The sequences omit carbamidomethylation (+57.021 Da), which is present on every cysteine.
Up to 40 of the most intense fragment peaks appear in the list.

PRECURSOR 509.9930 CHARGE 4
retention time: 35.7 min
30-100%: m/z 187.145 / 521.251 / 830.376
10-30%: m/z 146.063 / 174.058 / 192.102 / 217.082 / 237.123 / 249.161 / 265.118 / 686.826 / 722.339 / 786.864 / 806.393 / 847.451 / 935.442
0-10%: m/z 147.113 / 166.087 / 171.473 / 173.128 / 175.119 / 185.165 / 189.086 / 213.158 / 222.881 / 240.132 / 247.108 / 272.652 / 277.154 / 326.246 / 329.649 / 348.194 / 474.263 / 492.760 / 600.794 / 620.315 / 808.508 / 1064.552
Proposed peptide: YTISEADGHKEWVSCVR
Match confidence: 99%
Mods: only the fixed ones
Chemical formula: C88H133N25O29S
Calculated mass: 2035.9422 Da
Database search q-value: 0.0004
Protein match: Small ribosomal subunit protein RACK1y (RACK1B, Q9C4Z6)
Residues: 140-156
Assigned peaks: y14(2+) 830.376, y4 521.251, y12(2+) 722.339, y7 935.442, y6 806.393, y13(2+) 786.864, y11(2+) 686.826, a2 237.123, b2 265.118, SE internal 217.082, y9(2+) 600.794, y5 620.315, y1 175.119, SE-28 internal 189.086, b2-18 247.108

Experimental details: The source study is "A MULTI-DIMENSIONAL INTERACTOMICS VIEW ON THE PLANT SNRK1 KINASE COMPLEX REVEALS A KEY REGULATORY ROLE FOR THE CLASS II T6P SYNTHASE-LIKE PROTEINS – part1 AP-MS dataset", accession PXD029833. Species of origin: Arabidopsis thaliana. Digestion protease: trypsin.